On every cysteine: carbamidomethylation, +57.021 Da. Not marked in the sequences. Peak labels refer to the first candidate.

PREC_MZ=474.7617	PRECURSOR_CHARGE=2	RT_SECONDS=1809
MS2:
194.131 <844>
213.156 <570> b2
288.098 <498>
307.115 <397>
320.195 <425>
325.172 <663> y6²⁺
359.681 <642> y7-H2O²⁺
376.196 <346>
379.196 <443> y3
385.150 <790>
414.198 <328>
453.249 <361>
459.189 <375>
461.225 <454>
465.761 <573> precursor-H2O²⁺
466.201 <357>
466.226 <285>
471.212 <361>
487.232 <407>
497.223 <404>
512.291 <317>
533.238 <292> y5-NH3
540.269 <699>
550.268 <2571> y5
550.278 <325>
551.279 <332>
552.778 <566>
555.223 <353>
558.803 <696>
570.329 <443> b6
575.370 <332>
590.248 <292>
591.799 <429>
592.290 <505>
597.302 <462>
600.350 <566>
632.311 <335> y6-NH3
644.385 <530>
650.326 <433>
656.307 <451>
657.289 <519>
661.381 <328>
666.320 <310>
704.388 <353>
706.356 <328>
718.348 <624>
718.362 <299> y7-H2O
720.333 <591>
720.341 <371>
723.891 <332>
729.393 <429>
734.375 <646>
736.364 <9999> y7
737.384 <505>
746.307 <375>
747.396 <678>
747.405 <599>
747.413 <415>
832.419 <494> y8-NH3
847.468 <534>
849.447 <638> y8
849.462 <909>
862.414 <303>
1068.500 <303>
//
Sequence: VLSVGNMTK
Assignment confidence: 99%
PTMs: none
Mass error: -2.3 ppm
Organism: Candidatus Lokiarchaeum
Measured neutral mass: 947.509 Da

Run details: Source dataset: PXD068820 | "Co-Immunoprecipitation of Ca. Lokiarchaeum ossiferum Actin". Taxonomy: Candidatus Lokiarchaeum ossiferum. The study asks which proteins interact with the archaeal actin homologue (Lokiactin) in the Asgard archaeon Candidatus Lokiarchaeum ossiferum, as part of work on actin-dependent protrusion dynamics and crawling motility. Formaldehyde-crosslinked enrichment cultures were lysed, and Lokiactin complexes were immunoprecipitated with an anti-Lokiactin antibody, with IgG beads as the negative control, in replicate pull-downs. Sample conditions: material: formaldehyde-crosslinked cell lysate; treatment: anti-Lokiactin antibody pull-down; extract: immunoprecipitation, on-bead digest. The proteins were cleaved with trypsin. Spectra from timsTOF HT.